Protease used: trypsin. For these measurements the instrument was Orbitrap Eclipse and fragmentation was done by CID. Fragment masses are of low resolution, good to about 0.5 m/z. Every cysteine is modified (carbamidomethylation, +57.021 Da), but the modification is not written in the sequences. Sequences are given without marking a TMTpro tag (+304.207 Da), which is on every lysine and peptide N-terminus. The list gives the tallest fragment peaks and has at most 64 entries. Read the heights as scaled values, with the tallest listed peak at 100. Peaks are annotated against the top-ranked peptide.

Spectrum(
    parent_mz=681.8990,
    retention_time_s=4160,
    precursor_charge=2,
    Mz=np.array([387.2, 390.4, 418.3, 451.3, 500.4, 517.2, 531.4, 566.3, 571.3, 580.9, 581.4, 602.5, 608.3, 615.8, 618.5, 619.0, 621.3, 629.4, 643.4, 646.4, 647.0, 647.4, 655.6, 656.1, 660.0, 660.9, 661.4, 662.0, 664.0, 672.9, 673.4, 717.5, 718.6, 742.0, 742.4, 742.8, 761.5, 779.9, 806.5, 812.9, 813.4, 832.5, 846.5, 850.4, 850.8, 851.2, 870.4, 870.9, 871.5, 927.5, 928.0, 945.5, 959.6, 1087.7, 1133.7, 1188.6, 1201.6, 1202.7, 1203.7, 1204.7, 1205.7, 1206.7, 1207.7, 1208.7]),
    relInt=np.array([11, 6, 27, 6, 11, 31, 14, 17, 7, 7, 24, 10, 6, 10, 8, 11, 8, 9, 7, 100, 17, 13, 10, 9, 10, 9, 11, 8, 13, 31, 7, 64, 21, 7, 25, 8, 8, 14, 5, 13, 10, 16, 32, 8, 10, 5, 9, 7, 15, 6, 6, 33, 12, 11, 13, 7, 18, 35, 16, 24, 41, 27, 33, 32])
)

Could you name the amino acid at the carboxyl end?
Arginine (R)

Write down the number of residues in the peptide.
Residue count: 9.

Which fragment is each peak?
517.2 [y4] | 646.4 [y5 +E] | 761.5 [y6 +D] | 832.5 [y7 +A] | 945.5 [y8 +L] | 418.3 [b1 +L] | 531.4 [b2 +L] | 602.5 [b3 +A] | 717.5 [b4 +D] | 846.5 [b5 +E] | 959.6 [b6 +I] | 1087.7 [b7 +Q] | 1188.6 [b8 +T] | 387.2 [y3-NH3] | 629.4 [y5-NH3] | 927.5 [y8-H2O] | 390.4 [a1] | 672.9 [prec-H2O^2+] | 718.6 [b4 13C]

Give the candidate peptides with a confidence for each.
- LLADEIQTR - confident

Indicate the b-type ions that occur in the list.
b1, b2, b3, b4, b5, b6, b7 and b8.

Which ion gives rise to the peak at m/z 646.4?
The signal at m/z 646.4 corresponds to y5, namely the last 5 residues (EIQTR), charge 1+.

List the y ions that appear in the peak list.
y4, y5, y6, y7 and y8.